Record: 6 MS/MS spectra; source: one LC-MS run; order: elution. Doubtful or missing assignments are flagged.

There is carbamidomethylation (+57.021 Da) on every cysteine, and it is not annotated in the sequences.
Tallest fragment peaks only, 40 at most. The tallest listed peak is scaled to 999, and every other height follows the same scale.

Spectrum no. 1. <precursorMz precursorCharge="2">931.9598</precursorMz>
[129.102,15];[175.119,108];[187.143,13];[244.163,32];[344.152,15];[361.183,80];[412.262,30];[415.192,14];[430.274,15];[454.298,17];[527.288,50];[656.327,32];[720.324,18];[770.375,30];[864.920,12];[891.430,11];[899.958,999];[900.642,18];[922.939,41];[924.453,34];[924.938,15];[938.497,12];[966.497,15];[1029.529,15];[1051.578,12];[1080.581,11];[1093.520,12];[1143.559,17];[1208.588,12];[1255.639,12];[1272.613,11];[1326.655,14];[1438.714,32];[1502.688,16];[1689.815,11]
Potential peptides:
1. AAIRDENPVLM[Oxidation]FEGER, 45%
2. AAIRDENPVIM[Oxidation]FEGER, 45%
I/L variants: identical fragment masses.
Matched peaks for the first candidate:
* 175.119 = y1
* 361.183 = y3
* 527.288 = b5
* 922.939 = parent-H2O++
* 656.327 = b6
* 1438.714 = b13-CH4SO
* 412.262 = b4
* 770.375 = b7
* 720.324 = y6-CH4SO
* 966.497 = b9
* 1029.529 = y9-CH4SO
* 344.152 = y3-NH3
* 1208.588 = b11-H2O
* 938.497 = a9
* 1093.520 = y9
* 1272.613 = y11-CH4SO

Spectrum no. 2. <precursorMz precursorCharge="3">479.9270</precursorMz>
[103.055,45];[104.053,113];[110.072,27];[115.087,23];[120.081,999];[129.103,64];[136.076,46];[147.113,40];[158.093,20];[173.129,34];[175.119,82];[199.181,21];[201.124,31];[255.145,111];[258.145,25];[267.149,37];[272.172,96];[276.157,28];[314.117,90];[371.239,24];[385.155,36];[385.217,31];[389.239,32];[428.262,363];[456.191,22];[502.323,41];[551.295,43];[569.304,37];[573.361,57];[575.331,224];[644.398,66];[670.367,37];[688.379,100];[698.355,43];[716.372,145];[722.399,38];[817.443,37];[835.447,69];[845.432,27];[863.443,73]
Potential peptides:
1. EVRPSFFFGVPR, 99%
Matched peaks:
* 120.081 = Imm-F
* 428.262 = y4
* 575.331 = y5
* 716.372 = b6
* 255.145 = y2-NH3
* 688.379 = a6
* 272.172 = y2
* 175.119 = y1
* 863.443 = b7
* 835.447 = a7
* 551.295 = b5-H2O
* 698.355 = b6-H2O
* 722.399 = y6
* 569.304 = b5
* 201.124 = a2
* 385.217 = b3
* 845.432 = b7-H2O
* 371.239 = y3
* 158.093 = y1-NH3

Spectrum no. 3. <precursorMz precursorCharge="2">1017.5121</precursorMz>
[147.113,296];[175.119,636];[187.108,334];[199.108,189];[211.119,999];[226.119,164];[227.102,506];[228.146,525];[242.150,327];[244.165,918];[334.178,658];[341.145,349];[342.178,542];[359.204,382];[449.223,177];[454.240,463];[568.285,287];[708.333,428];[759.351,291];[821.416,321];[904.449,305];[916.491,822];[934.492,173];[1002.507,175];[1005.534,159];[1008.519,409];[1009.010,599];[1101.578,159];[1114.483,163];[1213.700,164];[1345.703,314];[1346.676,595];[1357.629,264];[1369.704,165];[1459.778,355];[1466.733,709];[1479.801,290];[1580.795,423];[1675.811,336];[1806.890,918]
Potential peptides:
1. ARPENPGSLIQAFYMPSR, 90%
Matched peaks:
* 211.119 = b2-NH3
* 1806.890 = y16
* 1466.733 = y13
* 175.119 = y1
* 1009.010 = parent-NH3++
* 342.178 = y3-NH3
* 228.146 = b2
* 227.102 = int. PE
* 454.240 = b4
* 1580.795 = y14
* 1008.519 = parent-H2O++
* 359.204 = y3
* 341.145 = int. PEN
* 1675.811 = b15
* 242.150 = int. IQ
* 568.285 = b5
* 199.108 = int. PE-CO
* 1369.704 = y12

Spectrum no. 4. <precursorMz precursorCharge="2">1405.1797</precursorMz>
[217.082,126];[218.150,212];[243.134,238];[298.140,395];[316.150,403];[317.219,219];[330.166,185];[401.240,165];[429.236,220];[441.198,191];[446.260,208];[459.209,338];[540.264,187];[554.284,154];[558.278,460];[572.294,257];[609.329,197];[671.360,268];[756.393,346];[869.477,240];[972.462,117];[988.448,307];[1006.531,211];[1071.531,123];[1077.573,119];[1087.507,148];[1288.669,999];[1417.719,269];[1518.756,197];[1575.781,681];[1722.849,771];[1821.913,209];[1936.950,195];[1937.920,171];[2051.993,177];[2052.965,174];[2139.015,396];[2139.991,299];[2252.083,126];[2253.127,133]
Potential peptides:
1. VSEIELSDDVFGTEPNAHLFYEVAK, 99%
Matched peaks:
* 1288.669 = y11
* 1722.849 = y15
* 1575.781 = y14
* 558.278 = b5
* 316.150 = b3
* 2139.015 = y19
* 298.140 = b3-H2O
* 756.393 = y6
* 459.209 = int. SEIE
* 988.448 = b9
* 1417.719 = y12
* 671.360 = b6
* 869.477 = y7
* 243.134 = int. EI
* 429.236 = b4
* 317.219 = y3
* 218.150 = y2
* 1006.531 = y8
* 1821.913 = y16
* 446.260 = y4
* 1518.756 = y13
* 609.329 = y5
* 1936.950 = y17
* 540.264 = b5-H2O
* 330.166 = int. SEI
* 2051.993 = y18
* 401.240 = a4
* 1087.507 = b10
* 2252.083 = y20
* 217.082 = int. SE
* 1077.573 = y9

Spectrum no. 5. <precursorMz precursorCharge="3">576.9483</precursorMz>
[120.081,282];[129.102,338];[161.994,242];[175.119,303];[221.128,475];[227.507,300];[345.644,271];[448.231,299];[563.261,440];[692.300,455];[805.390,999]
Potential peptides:
1. TFSEAFAAVLEDAMAR, 90%
Matched peaks:
* 805.390 = y7
* 221.128 = a2
* 692.300 = y6
* 563.261 = y5
* 175.119 = y1
* 448.231 = y4
* 120.081 = Imm-F

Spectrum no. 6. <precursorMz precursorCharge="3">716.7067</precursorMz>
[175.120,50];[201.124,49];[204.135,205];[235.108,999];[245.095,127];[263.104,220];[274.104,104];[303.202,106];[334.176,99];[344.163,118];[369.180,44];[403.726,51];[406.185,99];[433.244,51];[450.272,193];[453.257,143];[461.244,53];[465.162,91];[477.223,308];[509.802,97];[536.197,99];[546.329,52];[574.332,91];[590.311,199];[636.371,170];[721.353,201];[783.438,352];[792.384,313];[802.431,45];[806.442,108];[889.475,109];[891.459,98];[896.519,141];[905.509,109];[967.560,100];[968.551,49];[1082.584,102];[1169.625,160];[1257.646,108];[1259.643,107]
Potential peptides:
1. VGIYLPM[Oxidation]VPEAAVAMLACAR, 99%
Matched peaks:
* 792.384 = y7
* 477.223 = y4
* 721.353 = y6
* 590.311 = y5
* 344.163 = int. PM[Oxidation]V
* 889.475 = b8
* 1257.646 = b12
* 1259.643 = y12
* 406.185 = y3
* 334.176 = int. GIY
* 891.459 = y8
* 546.329 = b5
* 433.244 = b4
* 175.120 = y1
Probable co-eluting peptide: DFSDALFSVFVGK, charge 2, m/z 716.36; its peaks: y2 204.135, b2 263.104, y3 303.202, y4 450.272, b4 465.162, b5 536.197, y6 636.371, y7 783.438, y8 896.519, y9 967.560, y10 1082.584, y11 1169.625

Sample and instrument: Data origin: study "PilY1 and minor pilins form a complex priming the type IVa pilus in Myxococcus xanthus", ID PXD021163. Species: Myxococcus xanthus DK 1622. Peptides were generated by digestion with trypsin. Which instrument? Q Exactive.